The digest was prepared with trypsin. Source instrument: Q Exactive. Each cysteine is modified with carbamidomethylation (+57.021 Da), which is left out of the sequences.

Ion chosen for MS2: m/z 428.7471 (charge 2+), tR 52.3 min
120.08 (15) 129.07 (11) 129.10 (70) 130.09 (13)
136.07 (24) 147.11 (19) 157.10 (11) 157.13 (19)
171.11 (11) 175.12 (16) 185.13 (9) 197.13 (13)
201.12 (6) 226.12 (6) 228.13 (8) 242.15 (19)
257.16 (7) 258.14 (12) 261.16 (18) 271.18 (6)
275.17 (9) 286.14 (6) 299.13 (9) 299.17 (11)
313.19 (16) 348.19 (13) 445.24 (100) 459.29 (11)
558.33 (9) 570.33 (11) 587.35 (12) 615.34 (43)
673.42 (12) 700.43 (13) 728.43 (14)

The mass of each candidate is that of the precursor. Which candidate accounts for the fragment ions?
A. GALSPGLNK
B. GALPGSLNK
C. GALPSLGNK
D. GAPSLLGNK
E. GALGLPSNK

E, GALGLPSNK.

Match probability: 99%
Fragment ions:
y(1) +K 147.11
y(2) +N 261.16
y(3) +S 348.19
y(4) +P 445.24
y(5) +L 558.33
y(6) +G 615.34
y(7) +L 728.43
b(2) +GA 129.07
b(3) +L 242.15
b(4) +G 299.17
y(1)-H2O 129.10
y(1)-NH3 130.09
a(4) 271.18
int(AL-CO) 157.13
int(LG) 171.11
int(AL) 185.13
int(PSN) 299.13